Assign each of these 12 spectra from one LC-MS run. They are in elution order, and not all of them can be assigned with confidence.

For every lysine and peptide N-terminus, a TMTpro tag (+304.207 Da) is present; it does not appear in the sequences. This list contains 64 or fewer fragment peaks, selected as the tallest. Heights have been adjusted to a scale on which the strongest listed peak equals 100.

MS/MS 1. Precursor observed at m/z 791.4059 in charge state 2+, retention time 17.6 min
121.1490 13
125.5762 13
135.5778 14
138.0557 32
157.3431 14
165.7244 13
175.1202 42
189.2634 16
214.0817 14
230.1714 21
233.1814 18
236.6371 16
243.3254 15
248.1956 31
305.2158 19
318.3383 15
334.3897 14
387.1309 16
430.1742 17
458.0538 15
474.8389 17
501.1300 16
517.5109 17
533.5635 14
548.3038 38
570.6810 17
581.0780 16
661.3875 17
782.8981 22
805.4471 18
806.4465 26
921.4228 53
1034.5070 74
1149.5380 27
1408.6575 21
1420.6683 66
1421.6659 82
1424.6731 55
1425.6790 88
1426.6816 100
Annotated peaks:
175.1202: y1
305.2158: whole tag
548.3038: b2
661.3875: b3
782.8981: prec-NH3(2+)
805.4471: b5
921.4228: y8
1034.5070: y9
1149.5380: y10
Best match: QDIGSHQSYSR
Confidence: 99%
Chemical formula: C60[13C]7H105N19[15N]2O23
Matched intensity: 27%
Stretches of unproven order: G4-S5, H6-S10

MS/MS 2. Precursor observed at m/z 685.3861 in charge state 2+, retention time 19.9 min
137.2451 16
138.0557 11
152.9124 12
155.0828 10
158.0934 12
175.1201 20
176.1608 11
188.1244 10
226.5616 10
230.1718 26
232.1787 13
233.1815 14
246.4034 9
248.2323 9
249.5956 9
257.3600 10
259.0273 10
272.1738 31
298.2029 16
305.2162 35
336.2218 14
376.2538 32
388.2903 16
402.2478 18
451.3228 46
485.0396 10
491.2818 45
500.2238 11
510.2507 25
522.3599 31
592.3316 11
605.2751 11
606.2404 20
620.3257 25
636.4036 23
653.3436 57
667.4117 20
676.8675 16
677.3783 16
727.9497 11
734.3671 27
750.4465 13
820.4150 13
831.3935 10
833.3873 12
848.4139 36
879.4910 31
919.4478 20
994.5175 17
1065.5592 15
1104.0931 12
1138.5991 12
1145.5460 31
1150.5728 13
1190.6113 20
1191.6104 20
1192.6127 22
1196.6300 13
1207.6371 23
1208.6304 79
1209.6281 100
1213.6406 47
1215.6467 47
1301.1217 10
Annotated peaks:
305.2162: whole tag
376.2538: b1
451.3228: y1
491.2818: b2
522.3599: y2
592.3316: a3
620.3257: b3
636.4036: y3
676.8675: prec-NH3(2+)
734.3671: b4
750.4465: y4
820.4150: a5
848.4139: b5
879.4910: y5
919.4478: b6
994.5175: y6
Best match: ADENNAK
Confidence: 99%
Chemical formula: C45[13C]14H98N12[15N]4O20
Matched intensity: 30%
Stretches of unproven order: none

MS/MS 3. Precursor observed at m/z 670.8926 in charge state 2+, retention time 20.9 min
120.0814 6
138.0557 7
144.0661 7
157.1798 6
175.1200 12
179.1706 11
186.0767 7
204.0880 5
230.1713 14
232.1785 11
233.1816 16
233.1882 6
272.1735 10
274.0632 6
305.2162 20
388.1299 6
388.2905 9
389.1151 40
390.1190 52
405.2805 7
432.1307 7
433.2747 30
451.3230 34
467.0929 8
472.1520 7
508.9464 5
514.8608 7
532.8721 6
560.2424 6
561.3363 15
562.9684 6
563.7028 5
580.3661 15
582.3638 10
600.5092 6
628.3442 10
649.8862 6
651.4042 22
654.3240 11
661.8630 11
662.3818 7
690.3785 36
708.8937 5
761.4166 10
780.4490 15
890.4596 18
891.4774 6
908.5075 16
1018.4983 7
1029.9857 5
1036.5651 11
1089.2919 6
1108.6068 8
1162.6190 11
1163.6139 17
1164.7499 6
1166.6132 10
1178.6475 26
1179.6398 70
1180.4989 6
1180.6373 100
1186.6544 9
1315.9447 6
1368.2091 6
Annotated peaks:
305.2162: whole tag
405.2805: a2
433.2747: b2
451.3230: y1
561.3363: b3
580.3661: y2
651.4042: y3
662.3818: prec-NH3(2+)
690.3785: b4
761.4166: b5
780.4490: y4
890.4596: b6
891.4774: y5-NH3
908.5075: y5
Best match: AGQEAEK
Confidence: 99%
Chemical formula: C45[13C]14H99N11[15N]4O19
Matched intensity: 28%
Stretches of unproven order: A1-G2

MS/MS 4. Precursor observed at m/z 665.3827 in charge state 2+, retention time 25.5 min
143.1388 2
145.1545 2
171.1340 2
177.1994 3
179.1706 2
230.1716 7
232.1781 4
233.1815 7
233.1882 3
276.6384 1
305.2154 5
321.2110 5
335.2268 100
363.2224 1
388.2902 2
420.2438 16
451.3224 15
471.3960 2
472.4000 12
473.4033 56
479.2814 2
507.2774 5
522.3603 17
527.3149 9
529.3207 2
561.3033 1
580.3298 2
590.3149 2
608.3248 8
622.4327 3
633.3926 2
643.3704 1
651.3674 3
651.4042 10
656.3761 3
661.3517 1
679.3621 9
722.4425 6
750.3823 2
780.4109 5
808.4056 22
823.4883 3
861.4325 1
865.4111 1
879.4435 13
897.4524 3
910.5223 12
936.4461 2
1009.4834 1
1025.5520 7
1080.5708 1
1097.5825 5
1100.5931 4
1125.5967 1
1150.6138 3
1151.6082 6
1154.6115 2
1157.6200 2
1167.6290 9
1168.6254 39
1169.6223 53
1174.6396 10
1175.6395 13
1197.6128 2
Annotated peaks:
305.2154: whole tag
420.2438: b1
451.3224: y1
479.2814: a2
507.2774: b2
522.3603: y2
580.3298: a3
590.3149: b3-H2O
608.3248: b3
633.3926: y3-H2O
651.3674: a4
651.4042: y3
656.3761: prec-H2O(2+)
661.3517: b4-H2O
679.3621: b4
722.4425: y4
780.4109: a5
808.4056: b5
823.4883: y5
861.4325: b6-H2O
879.4435: b6
910.5223: y6
Best match: DSTAEAK
Confidence: 99%
Chemical formula: C44[13C]14H98N10[15N]4O20
Matched intensity: 29%
Stretches of unproven order: none

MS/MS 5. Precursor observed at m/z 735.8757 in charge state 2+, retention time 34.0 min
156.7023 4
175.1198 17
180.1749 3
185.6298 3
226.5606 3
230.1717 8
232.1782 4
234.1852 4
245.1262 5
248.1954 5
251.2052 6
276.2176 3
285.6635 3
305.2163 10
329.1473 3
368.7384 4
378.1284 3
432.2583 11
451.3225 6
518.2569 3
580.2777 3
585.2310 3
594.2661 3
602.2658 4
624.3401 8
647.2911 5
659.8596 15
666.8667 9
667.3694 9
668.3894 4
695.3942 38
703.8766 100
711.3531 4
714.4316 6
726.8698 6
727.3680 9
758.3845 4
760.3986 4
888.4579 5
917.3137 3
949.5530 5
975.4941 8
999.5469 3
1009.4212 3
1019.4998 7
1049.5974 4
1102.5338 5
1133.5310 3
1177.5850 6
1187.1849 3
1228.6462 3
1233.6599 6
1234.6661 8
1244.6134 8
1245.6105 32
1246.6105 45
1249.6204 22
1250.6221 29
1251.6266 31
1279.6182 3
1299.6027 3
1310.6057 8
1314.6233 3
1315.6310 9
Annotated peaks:
175.1198: y1
245.1262: y2-NH3
305.2163: whole tag
432.2583: y4
703.8766: prec-CH4SO(2+)
711.3531: b3
726.8698: prec-H2O(2+)
727.3680: prec-NH3(2+)
760.3986: y7
888.4579: y8
975.4941: b6-CH4SO
1019.4998: y9
Best match: M[+15.9949]MQAQEAVSR
Confidence: 90%
Chemical formula: C53[13C]7H104N16[15N]2O20S2
Matched intensity: 30%
Stretches of unproven order: A4-E6, A7-S9

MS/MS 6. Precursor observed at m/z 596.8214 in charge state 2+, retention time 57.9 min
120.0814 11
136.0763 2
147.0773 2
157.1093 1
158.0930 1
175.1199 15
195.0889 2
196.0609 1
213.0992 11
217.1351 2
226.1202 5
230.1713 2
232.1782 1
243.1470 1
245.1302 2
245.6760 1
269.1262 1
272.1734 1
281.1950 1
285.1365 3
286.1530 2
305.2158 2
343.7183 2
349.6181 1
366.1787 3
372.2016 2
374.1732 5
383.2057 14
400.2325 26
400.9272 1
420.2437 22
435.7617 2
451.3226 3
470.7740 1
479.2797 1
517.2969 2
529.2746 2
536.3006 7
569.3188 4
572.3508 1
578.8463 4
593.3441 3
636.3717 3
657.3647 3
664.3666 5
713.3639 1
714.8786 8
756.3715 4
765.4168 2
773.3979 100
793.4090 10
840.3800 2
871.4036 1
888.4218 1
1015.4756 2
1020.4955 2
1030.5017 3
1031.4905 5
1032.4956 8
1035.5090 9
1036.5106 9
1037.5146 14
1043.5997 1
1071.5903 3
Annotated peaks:
120.0814: immonium F
157.1093: y1-H2O
158.0930: y1-NH3
175.1199: y1
217.1351: int. PF-CO
226.1202: int. PQ
245.1302: int. PF
286.1530: y2-NH3
305.2158: whole tag
374.1732: int. PFE
383.2057: y3-NH3
400.2325: y3
420.2437: b1
517.2969: b2
529.2746: y4
636.3717: a3
664.3666: b3
756.3715: y6-NH3
765.4168: a4
773.3979: y6
793.4090: b4
Best match: DPFEPQR
Confidence: 90%
Chemical formula: C47[13C]7H82N12[15N]2O16
Matched intensity: 63%
Stretches of unproven order: P5-Q6

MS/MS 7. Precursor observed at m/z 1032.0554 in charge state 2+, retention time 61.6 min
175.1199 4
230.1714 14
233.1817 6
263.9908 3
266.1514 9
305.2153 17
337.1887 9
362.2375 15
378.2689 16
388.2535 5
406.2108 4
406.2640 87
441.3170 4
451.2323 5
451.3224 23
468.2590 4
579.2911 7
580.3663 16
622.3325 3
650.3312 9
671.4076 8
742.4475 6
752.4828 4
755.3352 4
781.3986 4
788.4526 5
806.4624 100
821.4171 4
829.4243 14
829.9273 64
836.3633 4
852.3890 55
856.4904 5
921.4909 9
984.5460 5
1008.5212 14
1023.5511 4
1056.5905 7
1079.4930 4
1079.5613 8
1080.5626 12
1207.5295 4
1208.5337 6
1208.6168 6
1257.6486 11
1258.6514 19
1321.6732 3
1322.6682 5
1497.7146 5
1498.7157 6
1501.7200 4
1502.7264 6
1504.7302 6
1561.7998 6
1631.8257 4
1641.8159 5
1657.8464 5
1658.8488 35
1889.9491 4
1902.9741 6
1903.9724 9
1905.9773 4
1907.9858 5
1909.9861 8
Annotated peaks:
266.1514: int. PPA
305.2153: whole tag
337.1887: int. PPAA
378.2689: a1
406.2640: b1
451.2323: int. PPAAN
451.3224: y1
579.2911: int. PPAANQ
580.3663: y2
671.4076: b4
742.4475: b5
788.4526: y4-H2O
806.4624: y4
829.4243: y13(2+)
856.4904: b6
921.4909: y5
984.5460: b7
1008.5212: y6
1023.5511: prec-NH3(2+)
1079.5613: y7
1257.6486: b10
1321.6732: y9
1322.6682: y9 isotope
1657.8464: y13
Best match: TPPAANQASDPEEK
Confidence: 99%
Chemical formula: C76[13C]14H145N19[15N]4O31
Matched intensity: 51%
Stretches of unproven order: P2-A4, P11-E12

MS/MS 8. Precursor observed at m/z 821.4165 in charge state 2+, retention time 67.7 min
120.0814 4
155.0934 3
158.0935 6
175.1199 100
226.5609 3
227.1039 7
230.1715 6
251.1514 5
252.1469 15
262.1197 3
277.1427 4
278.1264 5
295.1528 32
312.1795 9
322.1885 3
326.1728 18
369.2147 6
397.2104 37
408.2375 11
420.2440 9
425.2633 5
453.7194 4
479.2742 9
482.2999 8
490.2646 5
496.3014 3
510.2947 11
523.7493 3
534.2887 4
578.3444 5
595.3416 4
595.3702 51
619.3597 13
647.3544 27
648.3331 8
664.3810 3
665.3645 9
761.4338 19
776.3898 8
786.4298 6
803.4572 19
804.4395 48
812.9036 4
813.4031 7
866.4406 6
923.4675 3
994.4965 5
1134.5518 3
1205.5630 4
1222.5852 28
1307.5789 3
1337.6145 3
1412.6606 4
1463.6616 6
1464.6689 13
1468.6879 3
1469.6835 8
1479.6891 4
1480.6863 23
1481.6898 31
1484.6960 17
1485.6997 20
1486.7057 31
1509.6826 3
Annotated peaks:
120.0814: immonium F
158.0935: y1-NH3
175.1199: y1
420.2440: b1
490.2646: y4
534.2887: b2
648.3331: b3
776.3898: b4
812.9036: prec-NH3(2+)
866.4406: y8
923.4675: b5
994.4965: b6
1134.5518: b8-H2O
1205.5630: y11-NH3
1222.5852: y11
Best match: DNNQFASASLDR
Confidence: 99%
Chemical formula: C62[13C]7H109N19[15N]2O25
Matched intensity: 25%
Stretches of unproven order: S7-A8, S9-D11

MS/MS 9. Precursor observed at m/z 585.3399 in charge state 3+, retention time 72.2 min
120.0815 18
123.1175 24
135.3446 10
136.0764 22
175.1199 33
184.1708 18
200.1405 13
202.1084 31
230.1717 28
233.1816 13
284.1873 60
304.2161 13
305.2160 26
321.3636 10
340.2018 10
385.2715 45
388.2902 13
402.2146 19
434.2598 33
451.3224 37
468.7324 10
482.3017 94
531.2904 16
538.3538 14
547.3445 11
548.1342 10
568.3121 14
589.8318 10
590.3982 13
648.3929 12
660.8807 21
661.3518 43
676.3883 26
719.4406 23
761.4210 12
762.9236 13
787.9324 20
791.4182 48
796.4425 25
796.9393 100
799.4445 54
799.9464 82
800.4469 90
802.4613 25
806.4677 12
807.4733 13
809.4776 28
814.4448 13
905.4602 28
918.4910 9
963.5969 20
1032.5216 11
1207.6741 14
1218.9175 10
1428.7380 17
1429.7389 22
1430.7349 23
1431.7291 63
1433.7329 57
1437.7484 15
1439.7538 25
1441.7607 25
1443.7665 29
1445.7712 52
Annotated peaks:
304.2161: y2(2+)
305.2160: whole tag
434.2598: b1
451.3224: y1
482.3017: y6(2+)
547.3445: b2
590.3982: y2-NH3
648.3929: a3
660.8807: y9(2+)
676.3883: b3
719.4406: y3-NH3
791.4182: b4
905.4602: b6
963.5969: y6
1207.6741: y8
Best match: ELEDGGLERK
Confidence: 99%
Chemical formula: C63[13C]14H130N16[15N]4O25
Matched intensity: 24%
Stretches of unproven order: L7-E8

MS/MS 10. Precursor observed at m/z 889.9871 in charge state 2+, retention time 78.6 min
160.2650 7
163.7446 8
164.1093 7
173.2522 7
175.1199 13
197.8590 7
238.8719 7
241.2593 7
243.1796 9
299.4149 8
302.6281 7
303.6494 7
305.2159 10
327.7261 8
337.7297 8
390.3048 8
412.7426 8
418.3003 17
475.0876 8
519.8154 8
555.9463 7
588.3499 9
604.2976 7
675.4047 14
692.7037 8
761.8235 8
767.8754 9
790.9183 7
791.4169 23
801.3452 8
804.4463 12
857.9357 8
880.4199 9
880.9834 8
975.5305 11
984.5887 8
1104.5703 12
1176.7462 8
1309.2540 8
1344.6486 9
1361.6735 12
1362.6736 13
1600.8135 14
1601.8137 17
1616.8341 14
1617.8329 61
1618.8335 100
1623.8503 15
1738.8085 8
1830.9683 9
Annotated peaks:
175.1199: y1
305.2159: whole tag
390.3048: a1
418.3003: b1
588.3499: y5
675.4047: b3
804.4463: b4
880.9834: prec-H2O(2+)
975.5305: y9
1104.5703: y10
1344.6486: y12-NH3
1361.6735: y12
1362.6736: y12 isotope
Best match: LQEESQTATAQLR
Confidence: 90%
Chemical formula: C68[13C]7H128N20[15N]2O27
Matched intensity: 24%
Stretches of unproven order: Q2-E3, S5-A8, T9-L12

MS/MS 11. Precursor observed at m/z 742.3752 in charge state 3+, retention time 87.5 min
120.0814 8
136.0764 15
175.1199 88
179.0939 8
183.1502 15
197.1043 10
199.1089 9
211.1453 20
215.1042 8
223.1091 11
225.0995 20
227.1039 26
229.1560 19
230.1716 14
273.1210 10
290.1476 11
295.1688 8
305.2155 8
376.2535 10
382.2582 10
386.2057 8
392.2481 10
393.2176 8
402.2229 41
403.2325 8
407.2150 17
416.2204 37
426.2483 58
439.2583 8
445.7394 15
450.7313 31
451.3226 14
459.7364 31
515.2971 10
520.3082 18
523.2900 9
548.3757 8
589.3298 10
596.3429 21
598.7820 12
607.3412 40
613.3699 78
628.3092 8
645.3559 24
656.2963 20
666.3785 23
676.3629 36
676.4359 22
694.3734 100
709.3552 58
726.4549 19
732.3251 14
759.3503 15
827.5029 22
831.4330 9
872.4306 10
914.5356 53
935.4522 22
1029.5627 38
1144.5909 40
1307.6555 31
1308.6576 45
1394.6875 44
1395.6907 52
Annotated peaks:
136.0764: immonium Y
175.1199: y1
183.1502: int. LP-CO
197.1043: int. SH-CO
211.1453: int. LP
225.0995: int. SH
273.1210: y2-NH3
290.1476: y2
305.2155: whole tag
386.2057: y3-NH3
392.2481: b1
403.2325: y3
407.2150: b5-H2O(2+)
416.2204: b5(2+)
439.2583: int. PLID
450.7313: b6-H2O(2+)
459.7364: b6(2+)
520.3082: b2
589.3298: b3-H2O
596.3429: y5-NH3
598.7820: b8(2+)
607.3412: b3
613.3699: y5
656.2963: b9(2+)
666.3785: a4
676.3629: b4-H2O
694.3734: b4
726.4549: y6
827.5029: y7
831.4330: b5
914.5356: y8
1029.5627: y9
1144.5909: y10
1307.6555: y11
1308.6576: y11 isotope
1394.6875: y12
1395.6907: y12 isotope
Best match: SQSSHSYDDSTLPLIDR
Confidence: 99%
Chemical formula: C88[13C]7H150N24[15N]2O35
Matched intensity: 69%
Stretches of unproven order: P13-L14

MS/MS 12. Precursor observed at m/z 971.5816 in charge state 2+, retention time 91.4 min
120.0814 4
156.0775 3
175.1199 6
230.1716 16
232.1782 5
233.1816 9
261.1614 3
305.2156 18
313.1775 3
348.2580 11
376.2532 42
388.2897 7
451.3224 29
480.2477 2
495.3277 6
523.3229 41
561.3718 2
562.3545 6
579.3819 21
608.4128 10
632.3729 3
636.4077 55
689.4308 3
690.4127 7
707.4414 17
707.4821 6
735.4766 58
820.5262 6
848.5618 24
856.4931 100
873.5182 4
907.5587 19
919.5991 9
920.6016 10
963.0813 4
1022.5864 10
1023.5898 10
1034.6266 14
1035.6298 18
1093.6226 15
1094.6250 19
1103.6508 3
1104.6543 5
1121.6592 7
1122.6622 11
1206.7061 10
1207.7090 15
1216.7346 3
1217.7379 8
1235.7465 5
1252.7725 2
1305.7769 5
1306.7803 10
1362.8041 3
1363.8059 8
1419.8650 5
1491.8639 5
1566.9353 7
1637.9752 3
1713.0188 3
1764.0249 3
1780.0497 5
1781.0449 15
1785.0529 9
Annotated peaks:
120.0814: immonium F
305.2156: whole tag
348.2580: a1
376.2532: b1
451.3224: y1
632.3729: b3
856.4931: b5-NH3
873.5182: b5
963.0813: prec-NH3(2+)
Best match: AQQLQIFNLMK
Confidence: 50%

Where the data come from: Derived from Mus musculus. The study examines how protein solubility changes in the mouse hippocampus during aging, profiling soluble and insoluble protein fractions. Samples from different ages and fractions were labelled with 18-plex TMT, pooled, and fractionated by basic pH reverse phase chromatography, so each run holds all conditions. The sample: run type: fraction series; material: hippocampus; fraction: 27. Protein cleavage by trypsin. The instrument in this experiment was Orbitrap Exploris 480; ions were fragmented by HCD.